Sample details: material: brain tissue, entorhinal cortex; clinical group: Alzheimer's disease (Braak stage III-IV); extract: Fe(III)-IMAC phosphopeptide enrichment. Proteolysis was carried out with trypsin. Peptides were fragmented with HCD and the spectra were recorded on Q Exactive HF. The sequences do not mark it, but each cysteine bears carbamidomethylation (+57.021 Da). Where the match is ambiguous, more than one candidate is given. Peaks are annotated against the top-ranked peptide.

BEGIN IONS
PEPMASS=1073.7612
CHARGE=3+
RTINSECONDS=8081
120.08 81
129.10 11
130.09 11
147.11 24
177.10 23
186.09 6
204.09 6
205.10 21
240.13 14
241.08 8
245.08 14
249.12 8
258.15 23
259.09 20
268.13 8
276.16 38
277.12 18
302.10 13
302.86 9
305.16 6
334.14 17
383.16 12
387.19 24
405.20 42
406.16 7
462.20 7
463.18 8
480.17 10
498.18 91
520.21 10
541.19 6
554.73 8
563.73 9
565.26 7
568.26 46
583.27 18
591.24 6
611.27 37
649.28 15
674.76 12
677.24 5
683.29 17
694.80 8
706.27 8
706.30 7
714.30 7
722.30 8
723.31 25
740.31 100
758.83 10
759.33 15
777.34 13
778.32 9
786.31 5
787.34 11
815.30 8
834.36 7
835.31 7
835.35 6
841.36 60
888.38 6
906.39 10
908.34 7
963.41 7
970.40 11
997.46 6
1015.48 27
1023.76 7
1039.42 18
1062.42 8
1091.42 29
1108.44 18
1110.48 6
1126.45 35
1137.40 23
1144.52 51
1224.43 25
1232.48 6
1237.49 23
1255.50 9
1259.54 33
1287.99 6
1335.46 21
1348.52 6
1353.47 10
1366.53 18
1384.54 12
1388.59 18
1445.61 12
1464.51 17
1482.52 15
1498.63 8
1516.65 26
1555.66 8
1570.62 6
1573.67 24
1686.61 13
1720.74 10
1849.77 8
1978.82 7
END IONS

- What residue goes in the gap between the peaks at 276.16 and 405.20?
  It works out to 129.04, which fits glutamate (E) (residue mass 129.04).

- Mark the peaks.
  {"y1": 147.11, "y2": 276.16, "y3": 405.20, "y4": 568.26, "y5": 683.29, "y6": 740.31, "y7": 841.36, "y8": 970.40, "y9": 1137.40, "y10": 1224.43, "y11": 1353.47, "y11++": 677.24, "y12": 1482.52, "y13++": 815.30, "y14": 1686.61, "b2": 186.09, "y1-H2O": 129.10, "y1-NH3": 130.09, "y2-H2O": 258.15, "y3-H2O": 387.19, "y6-H2O": 722.30, "y9-H3PO4": 1039.42, "y9-H3PO4++": 520.21, "y10-H3PO4": 1126.45, "y10-H3PO4++": 563.73, "y11-H3PO4": 1255.50, "y11-H2O": 1335.46, "y12-H3PO4": 1384.54, "y12-H2O": 1464.51, "y22-NH3++": 1287.99, "b3-NH3": 268.13, "b4-NH3": 383.16, "b5-NH3": 498.18, "b6-NH3": 611.27, "b9-NH3": 1015.48, "b10-NH3": 1144.52, "b11-NH3": 1259.54, "b12-NH3": 1388.59, "b12-NH3++": 694.80, "b13-NH3": 1445.61, "b13-NH3++": 723.31, "b14-NH3": 1516.65, "b14-NH3++": 758.83, "b15-NH3": 1573.67, "b15-NH3++": 787.34, "b16-NH3": 1720.74, "b17-NH3": 1849.77, "b18-NH3": 1978.82, "GF-CO internal": 177.10, "GF internal": 205.10, "EE-H2O internal": 241.08, "ED internal": 245.08, "FE-CO internal": 249.12, "EE internal": 259.09, "FE internal": 277.12, "DEG internal": 302.10, "GFE internal": 334.14, "FEE internal": 406.16, "GFEE internal": 463.18, "imm. F": 120.08, "b14-NH3++ M+1": 759.33}

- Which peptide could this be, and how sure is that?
  QGVDDIEKFEDEGAGFEESS(+79.97)ETGDYEEK (0.99)